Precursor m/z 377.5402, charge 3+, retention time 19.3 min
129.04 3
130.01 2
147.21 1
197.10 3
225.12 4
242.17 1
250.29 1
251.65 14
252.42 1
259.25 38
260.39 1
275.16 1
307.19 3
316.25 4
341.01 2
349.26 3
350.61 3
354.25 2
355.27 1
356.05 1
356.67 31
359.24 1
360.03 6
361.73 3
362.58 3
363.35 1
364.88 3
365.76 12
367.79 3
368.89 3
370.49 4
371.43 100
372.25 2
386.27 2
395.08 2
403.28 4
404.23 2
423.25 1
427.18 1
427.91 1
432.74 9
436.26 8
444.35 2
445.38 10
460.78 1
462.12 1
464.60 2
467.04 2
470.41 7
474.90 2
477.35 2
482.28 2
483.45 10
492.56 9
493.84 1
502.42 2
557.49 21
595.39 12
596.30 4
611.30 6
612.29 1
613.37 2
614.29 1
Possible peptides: {"QLEEEVK(cam)AK": "low, 60%", "QLEEEVKAK(cam)": "very low, 5%"}
Fragment ions (top candidate): 225.12 [b2-17]; 251.65 [y4(2+)]; 316.25 [y5(2+)]; 386.27 [y3-17]; 403.28 [y3]; 436.26 [y7-18(2+)]; 445.38 [y7(2+)]

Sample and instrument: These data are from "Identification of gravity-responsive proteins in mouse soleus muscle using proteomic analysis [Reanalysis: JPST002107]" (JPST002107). The sample originates from Mus musculus. The protease used was trypsin. Setup: LTQ Orbitrap Elite, CID. Fragment masses are of low resolution, good to about 0.5 m/z.